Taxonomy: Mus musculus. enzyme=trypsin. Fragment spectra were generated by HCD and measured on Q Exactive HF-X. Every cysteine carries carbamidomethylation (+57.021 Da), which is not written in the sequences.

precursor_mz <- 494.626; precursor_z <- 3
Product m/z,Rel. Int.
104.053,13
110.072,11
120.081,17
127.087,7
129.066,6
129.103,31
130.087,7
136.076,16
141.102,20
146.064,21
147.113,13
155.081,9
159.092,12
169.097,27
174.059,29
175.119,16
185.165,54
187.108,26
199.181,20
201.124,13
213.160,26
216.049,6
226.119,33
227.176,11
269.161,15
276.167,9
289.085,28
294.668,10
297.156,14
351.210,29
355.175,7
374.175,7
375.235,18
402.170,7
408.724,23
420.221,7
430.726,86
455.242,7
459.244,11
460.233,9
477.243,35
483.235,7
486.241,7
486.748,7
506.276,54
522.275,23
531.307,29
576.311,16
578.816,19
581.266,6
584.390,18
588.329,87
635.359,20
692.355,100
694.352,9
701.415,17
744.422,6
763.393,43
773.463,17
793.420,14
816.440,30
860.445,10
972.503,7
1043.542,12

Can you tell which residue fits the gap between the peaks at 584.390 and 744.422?
gap=160.032; residue=cysteine (C) with carbamidomethylation; residue mass=160.031

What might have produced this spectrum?
LVILANNCPALRK
Assignment confidence: secure

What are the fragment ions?
129.103 [y1-18]; 130.087 [y1-17]; 147.113 [y1]; 185.165 [a2]; 213.160 [b2]; 522.275 [y9^2+]; 578.816 [y10^2+]; 584.390 [y5]; 635.359 [y11^2+]; 744.422 [y6]; 972.503 [y8]; 1043.542 [y9]
Looks chimeric with: SQIHDIVLVGGSTR (3+), giving 175.119 [y1]; 276.167 [y2]; 420.221 [y4]; 477.243 [y5]; 576.311 [y6]; 581.266 [b5]; 694.352 [b6]; 793.420 [b7]